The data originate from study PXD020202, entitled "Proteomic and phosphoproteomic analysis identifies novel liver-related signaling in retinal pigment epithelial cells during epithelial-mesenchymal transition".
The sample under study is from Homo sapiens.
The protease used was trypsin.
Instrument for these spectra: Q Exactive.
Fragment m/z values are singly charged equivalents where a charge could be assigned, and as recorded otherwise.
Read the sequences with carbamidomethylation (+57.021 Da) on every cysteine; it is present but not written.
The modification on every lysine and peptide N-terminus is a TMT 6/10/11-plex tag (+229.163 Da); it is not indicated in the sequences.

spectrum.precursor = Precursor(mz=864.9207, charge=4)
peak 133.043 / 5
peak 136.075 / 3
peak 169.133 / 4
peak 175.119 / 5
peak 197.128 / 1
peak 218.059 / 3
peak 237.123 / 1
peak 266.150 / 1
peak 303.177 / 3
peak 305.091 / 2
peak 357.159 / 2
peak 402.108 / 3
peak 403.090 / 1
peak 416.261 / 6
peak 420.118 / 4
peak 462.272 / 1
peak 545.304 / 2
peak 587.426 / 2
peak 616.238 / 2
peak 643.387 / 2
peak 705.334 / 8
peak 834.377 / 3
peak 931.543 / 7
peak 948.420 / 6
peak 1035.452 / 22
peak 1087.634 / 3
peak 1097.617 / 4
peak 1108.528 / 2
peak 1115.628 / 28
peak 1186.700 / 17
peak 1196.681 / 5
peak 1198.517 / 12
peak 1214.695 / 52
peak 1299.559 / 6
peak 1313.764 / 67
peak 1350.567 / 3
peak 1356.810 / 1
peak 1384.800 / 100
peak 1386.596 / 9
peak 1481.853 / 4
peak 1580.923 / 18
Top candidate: KSPCPSVVAPVCGSDASTYSNECELQR (confidence 99%)
Mods: only the fixed ones
Chemical formula: C138[13C]8H236N38[15N]2O50S3
Calculated mass: 3455.6525 Da
Error: +0.3 ppm
Matched intensity: 97%
Taxon: Homo sapiens
Neutral mass: 3455.654 Da
Order taken from the database: S2-C4, P5-S6, C12-A16
Peak annotations: 133.04 -> imm C(cam), 136.08 -> imm Y, 169.13 -> internal-PV-CO, 175.12 -> y1, 197.13 -> internal-PV, 218.06 -> internal-CG, 303.18 -> y2, 305.09 -> internal-CGS, 357.16 -> internal-PVC, 416.26 -> y3, 420.12 -> internal-CGSD, 545.30 -> y4, 587.43 -> b1, 616.24 -> internal-PVCGSD, 705.33 -> y5, 834.38 -> y6, 931.54 -> b4, 948.42 -> y7, 1035.45 -> y8, 1087.63 -> a6, 1097.62 -> b6-H2O, 1115.63 -> b6, 1186.70 -> a7, 1196.68 -> b7-H2O, 1198.52 -> y9, 1214.70 -> b7, 1299.56 -> y10, 1313.76 -> b8, 1356.81 -> a9, 1384.80 -> b9, 1386.60 -> y11, 1481.85 -> b10, 1580.92 -> b11